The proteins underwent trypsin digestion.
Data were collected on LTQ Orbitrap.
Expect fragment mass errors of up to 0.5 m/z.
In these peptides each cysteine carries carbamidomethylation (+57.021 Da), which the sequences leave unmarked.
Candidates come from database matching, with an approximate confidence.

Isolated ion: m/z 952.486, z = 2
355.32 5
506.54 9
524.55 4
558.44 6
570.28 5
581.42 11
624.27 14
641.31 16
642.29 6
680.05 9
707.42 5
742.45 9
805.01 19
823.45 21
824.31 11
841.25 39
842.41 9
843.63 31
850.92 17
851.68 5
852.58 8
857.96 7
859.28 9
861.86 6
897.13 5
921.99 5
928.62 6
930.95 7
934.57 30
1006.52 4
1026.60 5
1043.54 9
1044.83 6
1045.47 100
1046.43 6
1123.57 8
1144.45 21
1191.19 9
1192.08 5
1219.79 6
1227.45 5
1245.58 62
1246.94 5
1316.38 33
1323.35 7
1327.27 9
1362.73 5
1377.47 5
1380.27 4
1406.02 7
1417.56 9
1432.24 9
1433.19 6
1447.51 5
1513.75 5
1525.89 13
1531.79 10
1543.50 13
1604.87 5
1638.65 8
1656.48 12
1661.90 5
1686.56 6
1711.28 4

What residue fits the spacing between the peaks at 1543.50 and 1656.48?
The spacing of 112.98 matches leucine or isoleucine (L/I), whose residue mass is 113.08.

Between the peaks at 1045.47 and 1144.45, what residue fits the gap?
Peak-to-peak difference 98.98; matches valine (V), residue mass 99.07.

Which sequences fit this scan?
  TVTANTATVSDYVGYLTK [0.99]

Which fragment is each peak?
{"581.42": "y5", "680.05": "y6", "1045.47": "y9", "1144.45": "y10", "1245.58": "y11", "1316.38": "y12", "1417.56": "y13", "1531.79": "y14", "852.58": "y16(2+)", "859.28": "b9", "1543.50": "b15", "1656.48": "b16", "1227.45": "y11-18", "1513.75": "y14-18", "570.28": "b6-18", "641.31": "b7-18", "742.45": "b8-18", "841.25": "b9-18", "1043.54": "b11-18", "1362.73": "b14-18", "1638.65": "b16-18", "843.63": "y7 or y16-18(2+)", "1046.43": "y9 M+1"}